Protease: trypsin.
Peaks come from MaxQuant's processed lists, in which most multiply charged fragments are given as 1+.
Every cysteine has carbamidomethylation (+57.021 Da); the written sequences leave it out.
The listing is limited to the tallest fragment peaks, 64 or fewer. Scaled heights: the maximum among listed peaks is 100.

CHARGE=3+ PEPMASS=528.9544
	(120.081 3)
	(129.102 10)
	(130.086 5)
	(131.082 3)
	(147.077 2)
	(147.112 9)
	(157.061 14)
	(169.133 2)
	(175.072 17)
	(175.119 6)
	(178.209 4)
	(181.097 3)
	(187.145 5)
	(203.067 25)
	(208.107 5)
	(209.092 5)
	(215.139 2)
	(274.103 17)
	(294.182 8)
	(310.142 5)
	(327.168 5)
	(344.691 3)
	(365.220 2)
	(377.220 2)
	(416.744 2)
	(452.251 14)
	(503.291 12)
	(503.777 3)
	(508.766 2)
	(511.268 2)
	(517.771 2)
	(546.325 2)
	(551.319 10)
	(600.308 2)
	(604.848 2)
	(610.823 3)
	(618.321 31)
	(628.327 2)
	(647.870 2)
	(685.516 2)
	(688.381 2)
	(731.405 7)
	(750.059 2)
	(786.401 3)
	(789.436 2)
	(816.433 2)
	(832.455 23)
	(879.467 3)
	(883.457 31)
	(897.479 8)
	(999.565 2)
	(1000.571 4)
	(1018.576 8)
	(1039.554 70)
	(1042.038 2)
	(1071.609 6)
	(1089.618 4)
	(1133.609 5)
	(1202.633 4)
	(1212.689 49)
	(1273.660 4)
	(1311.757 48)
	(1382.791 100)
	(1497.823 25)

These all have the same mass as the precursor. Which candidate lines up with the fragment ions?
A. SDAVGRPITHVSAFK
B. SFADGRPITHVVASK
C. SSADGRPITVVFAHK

SDAVGRPITHVSAFK, choice A. Number of matched b and y ions: 18 for A, 2 for B and 3 for C.

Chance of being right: 99%
Interpreted peaks: 1382.791 y13, 1212.689 y11, 1311.757 y12, 203.067 b2, 1497.823 y14, 175.072 a2, 274.103 b3, 452.251 y4, 129.102 y1-H2O, 551.319 y5, 147.112 y1, 294.182 y2, 897.479 b9, 1133.609 b11, 130.086 y1-NH3, 187.145 int(IT-CO), 1273.660 b13-H2O, 1202.633 b12-H2O, 120.081 Imm-F, 879.467 b9-H2O, 344.691 y6²⁺, 610.823 b12²⁺, 688.381 y6, 508.766 b10-H2O²⁺, 647.870 y12-NH3²⁺, 365.220 y3, 517.771 b10²⁺, 215.139 int(IT), 999.565 y9